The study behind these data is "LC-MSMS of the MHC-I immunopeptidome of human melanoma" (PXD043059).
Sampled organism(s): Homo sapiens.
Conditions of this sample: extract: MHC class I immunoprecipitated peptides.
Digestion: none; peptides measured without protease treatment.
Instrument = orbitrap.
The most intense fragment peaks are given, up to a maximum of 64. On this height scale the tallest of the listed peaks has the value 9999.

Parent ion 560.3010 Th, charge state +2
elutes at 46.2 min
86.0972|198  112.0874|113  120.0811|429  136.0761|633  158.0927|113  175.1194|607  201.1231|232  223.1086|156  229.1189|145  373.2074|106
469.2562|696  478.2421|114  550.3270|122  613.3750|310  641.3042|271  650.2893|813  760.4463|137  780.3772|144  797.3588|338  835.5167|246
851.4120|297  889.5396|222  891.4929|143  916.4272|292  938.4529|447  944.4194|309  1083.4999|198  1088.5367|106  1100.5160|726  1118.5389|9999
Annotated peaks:
m/z 175.1194: y1 +R
m/z 613.3750: y5
m/z 760.4463: y6 +F
m/z 891.4929: y7 +M
m/z 229.1189: b2 +EV
m/z 158.0927: y1-NH3
m/z 201.1231: a2
m/z 112.0874: immonium R-NH3
m/z 120.0811: immonium F
Proposed peptide: EVMFPKNVR
Confidence: fairly confident, 90%
Modified residues: none | Chemical formula: C50H82N14O13S | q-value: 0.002 | Protein match: Palmitoyltransferase ZDHHC4 (ZDHHC4, Q9NPG8) | Protein's organism: Homo sapiens | Measured neutral mass: 1118.587 Da | Order taken from the database: E1-V2, P5-V8
Another precursor seems to contribute: YSARGDFFR [z=2] - y3 469.2562, b4 478.2421, y5 641.3042, b6 650.2893, b7 797.3588